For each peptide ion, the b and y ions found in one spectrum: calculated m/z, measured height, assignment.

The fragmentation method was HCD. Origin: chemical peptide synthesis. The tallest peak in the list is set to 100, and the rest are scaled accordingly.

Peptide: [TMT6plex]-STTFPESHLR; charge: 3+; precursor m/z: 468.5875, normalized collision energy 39
175.119 30 y1
213.135 5 y3 2+
256.651 4 y4 2+
288.203 13 y2
317.202 16 b1
369.698 11 y6 2+
418.250 49 b2
425.262 11 y3
512.294 52 y4
519.298 100 b3
641.337 34 y5
666.366 20 b4
738.389 43 y6

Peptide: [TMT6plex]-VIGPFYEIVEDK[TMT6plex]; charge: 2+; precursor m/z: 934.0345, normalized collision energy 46
329.239 100 b1
376.276 63 y1
442.323 28 b2
491.303 11 y2
499.344 22 b3
596.397 1 b4
620.345 12 y3
719.414 9 y4
743.465 11 b5
832.498 3 y5
906.529 5 b6
961.540 2 y6
1035.571 7 b7
1124.604 1 y7
1148.655 1 b8

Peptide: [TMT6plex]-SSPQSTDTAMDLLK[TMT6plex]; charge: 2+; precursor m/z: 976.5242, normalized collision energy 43
317.202 100 b1
376.276 97 y1
404.234 92 b2
489.360 45 y2
501.287 3 b3
602.444 55 y3
629.346 30 b4
716.378 17 b5
717.471 15 y4
817.425 6 b6
818.427 2 y13 2+
848.511 11 y5
919.548 8 y6
932.452 36 b7
1020.596 7 y7
1033.500 8 b8
1104.537 8 b9
1135.623 3 y8
1235.578 3 b10
1323.703 2 y10
1350.604 13 b11
1463.689 2 b12
1548.814 2 y12

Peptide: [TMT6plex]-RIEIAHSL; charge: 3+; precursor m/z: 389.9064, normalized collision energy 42
110.071 100 Imm-H
132.102 10 y1
193.639 5 b1 2+
219.134 4 y2
250.181 1 b2 2+
314.703 65 b3 2+
371.245 13 b4 2+
386.271 4 b1
406.763 11 b5 2+
499.355 1 b2
628.398 12 b3
741.482 6 b4
812.519 2 b5

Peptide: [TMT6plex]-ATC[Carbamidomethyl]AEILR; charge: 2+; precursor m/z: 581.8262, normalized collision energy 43
175.119 86 y1
288.203 9 y2
301.207 18 b1
401.287 23 y3
530.330 4 y4
562.286 27 b3
601.367 7 y5
633.323 39 b4
761.397 10 y6
762.365 100 b5
862.445 14 y7
875.449 19 b6

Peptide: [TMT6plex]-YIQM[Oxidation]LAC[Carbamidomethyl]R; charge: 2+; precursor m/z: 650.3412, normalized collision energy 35
175.119 71 y1
335.150 14 y2
393.234 100 b1
406.187 14 y3
506.318 71 b2
519.271 29 y4
634.376 71 b3
781.412 14 b4

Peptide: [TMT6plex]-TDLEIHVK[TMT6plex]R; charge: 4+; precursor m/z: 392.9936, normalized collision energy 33
175.119 10 y1
256.840 33 y4 3+
266.692 5 y2 2+
294.534 11 y5 3+
316.226 34 y3 2+
331.218 8 b1
375.243 3 y7 3+
384.756 100 y4 2+
441.298 55 y5 2+
446.245 67 b2
505.819 26 y6 2+
559.329 17 b3
562.361 2 y7 2+
619.875 1 y8 2+
688.371 15 b4
801.456 2 b5

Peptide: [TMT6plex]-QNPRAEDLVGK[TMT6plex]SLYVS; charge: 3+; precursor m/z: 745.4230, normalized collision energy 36
205.118 3 y2
358.229 9 b1
363.216 6 b4 2+
398.735 1 b5 2+
463.256 11 b6 2+
472.272 19 b2
520.770 100 b7 2+
577.312 5 b8 2+
626.846 5 b9 2+
655.357 2 b10 2+
755.422 3 y12 2+
881.999 4 y14 2+
934.044 5 b13 2+
939.020 5 y15 2+
982.577 7 y7
1015.575 3 b14 2+
1081.646 3 y8
1194.729 9 y9

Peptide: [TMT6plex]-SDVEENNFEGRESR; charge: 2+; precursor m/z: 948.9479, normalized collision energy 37
175.119 19 y1
262.151 43 y2
317.202 15 b1
391.194 12 y3
432.229 100 b2
531.298 21 b3
547.295 1 y4
554.760 7 y9 2+
604.316 26 y5
619.281 8 y10 2+
660.340 40 b4
683.803 4 y11 2+
733.337 60 y12 2+
753.855 10 b11 2+
789.383 29 b5
790.850 6 y13 2+
818.376 8 b12 2+
861.892 24 b13 2+
880.427 6 y7
903.426 15 b6
994.470 4 y8
1017.469 22 b7
1108.513 7 y9
1164.537 12 b8
1237.556 6 y10
1293.580 18 b9
1350.601 6 b10
1366.598 4 y11
1465.667 10 y12
1506.702 3 b11
1635.745 4 b12
1722.777 10 b13

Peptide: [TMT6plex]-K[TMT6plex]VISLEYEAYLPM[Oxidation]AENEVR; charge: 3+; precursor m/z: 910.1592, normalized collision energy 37
175.119 10 y1
274.187 12 y2
294.218 4 b1 2+
343.752 10 b2 2+
400.294 15 b3 2+
403.230 1 y3
443.810 28 b4 2+
481.224 11 y8 2+
500.352 20 b5 2+
517.273 9 y4
537.766 1 y9 2+
564.873 87 b6 2+
587.428 7 b1
646.405 41 b7 2+
686.497 6 b2
710.926 100 b8 2+
717.353 11 y6
746.445 69 b9 2+
799.581 7 b3
827.976 11 b10 2+
864.388 3 y7
865.391 1 y14 2+
884.518 1 b11 2+
886.613 5 b4
961.441 15 y8
999.697 3 b5
1074.525 3 y9
1128.739 9 b6
1237.588 2 y10
1291.803 2 b7
1420.845 4 b8
1491.882 3 b9